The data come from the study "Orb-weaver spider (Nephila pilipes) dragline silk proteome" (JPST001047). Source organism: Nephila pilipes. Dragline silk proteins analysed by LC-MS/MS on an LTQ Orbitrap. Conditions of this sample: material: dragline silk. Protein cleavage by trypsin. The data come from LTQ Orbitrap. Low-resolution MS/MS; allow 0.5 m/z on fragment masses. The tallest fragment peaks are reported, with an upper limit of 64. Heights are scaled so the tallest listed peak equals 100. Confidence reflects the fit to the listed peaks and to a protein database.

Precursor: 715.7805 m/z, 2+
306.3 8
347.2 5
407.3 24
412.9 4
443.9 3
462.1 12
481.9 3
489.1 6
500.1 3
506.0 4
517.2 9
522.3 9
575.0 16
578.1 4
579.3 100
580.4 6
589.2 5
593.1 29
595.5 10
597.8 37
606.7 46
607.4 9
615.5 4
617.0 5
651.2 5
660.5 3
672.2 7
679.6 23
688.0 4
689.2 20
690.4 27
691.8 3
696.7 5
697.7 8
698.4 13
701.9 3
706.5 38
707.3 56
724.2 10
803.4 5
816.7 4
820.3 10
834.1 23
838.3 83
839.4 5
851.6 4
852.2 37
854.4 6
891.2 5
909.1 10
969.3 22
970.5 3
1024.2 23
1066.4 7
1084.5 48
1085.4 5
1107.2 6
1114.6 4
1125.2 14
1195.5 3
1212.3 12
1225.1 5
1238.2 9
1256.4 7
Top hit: SMQDMMQGDTMR 99%
Formula: C53H91N17O21S4
Mass error: +0.4 ppm
Share of listed intensity explained: 82%
Bonds covered: 11 of 11
Taxon: Nephila pilipes
Order not shown by the fragments: none
Interpreted peaks:
b3	347.2
y3	407.3
b4	462.1
y4	522.3
b5-H2O	575.0
y5	579.3
y5 13C	580.4
b5	593.1
y10-H2O++	597.8
y10++	606.7
y11++	672.2
y6-H2O	689.2
y6-NH3	690.4
precursor-H2O++	706.5
y6	707.3
b6	724.2
y7-H2O	820.3
b7-H2O	834.1
y7	838.3
y7 13C	839.4
b7	852.2
b8-H2O	891.2
b8	909.1
y8	969.3
y8 13C	970.5
b9	1024.2
y9-H2O	1066.4
y9	1084.5
y9 13C	1085.4
b10-H2O	1107.2
b10	1125.2
y10-NH3	1195.5
y10	1212.3
b11-H2O	1238.2
b11	1256.4